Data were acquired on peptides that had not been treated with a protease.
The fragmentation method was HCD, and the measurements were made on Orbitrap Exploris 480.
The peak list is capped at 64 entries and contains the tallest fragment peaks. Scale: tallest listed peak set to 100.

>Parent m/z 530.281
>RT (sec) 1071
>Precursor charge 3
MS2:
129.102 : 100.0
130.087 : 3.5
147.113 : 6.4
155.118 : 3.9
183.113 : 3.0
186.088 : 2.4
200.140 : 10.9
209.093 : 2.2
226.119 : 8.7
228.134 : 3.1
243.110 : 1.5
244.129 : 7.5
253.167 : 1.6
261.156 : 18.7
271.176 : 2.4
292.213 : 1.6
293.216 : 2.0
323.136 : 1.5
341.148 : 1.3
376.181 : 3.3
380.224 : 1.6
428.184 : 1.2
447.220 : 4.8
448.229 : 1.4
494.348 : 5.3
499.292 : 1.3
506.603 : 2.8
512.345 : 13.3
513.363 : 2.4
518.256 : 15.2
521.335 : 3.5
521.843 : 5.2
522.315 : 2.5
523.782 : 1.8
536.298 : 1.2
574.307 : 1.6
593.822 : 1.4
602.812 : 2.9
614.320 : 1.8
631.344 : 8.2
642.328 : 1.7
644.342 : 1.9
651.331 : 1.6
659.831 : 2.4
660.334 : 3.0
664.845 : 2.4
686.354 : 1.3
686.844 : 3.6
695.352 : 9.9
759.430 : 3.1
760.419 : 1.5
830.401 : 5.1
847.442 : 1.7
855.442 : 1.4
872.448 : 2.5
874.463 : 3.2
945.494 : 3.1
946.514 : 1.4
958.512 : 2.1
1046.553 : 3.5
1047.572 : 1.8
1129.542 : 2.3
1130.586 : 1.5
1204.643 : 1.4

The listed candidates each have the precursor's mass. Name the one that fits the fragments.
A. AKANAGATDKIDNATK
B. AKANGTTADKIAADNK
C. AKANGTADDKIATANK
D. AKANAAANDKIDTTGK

B fits best. Matching b and y ions: 6 for A, 23 for B, 12 for C and 6 for D.

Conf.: 0.99
Peak annotations: 129.102 [y1-H2O] | 130.087 [y1-NH3] | 147.113 [y1] | 183.113 [b2-NH3] | 186.088 [AN internal] | 200.140 [b2] | 243.110 [ANG internal] | 244.129 [y2-NH3] | 253.167 [b3-H2O] | 261.156 [y2] | 271.176 [b3] | 376.181 [y3] | 380.224 [y7++] | 447.220 [y4] | 506.603 [y15+++] | 518.256 [y5] | 523.782 [y10++] | 536.298 [b11++] | 574.307 [y11++] | 602.812 [y12++] | 614.320 [y6-NH3] | 631.344 [y6] | 644.342 [b7] | 651.331 [y13-NH3++] | 659.831 [y13++] | 660.334 [y13++ M+1] | 664.845 [b14++] | 686.354 [y14-H2O++] | 686.844 [y14-NH3++] | 695.352 [y14++] | 759.430 [y7] | 830.401 [b9] | 874.463 [y8] | 945.494 [y9] | 958.512 [b10] | 1046.553 [y10] | 1130.586 [y11-NH3]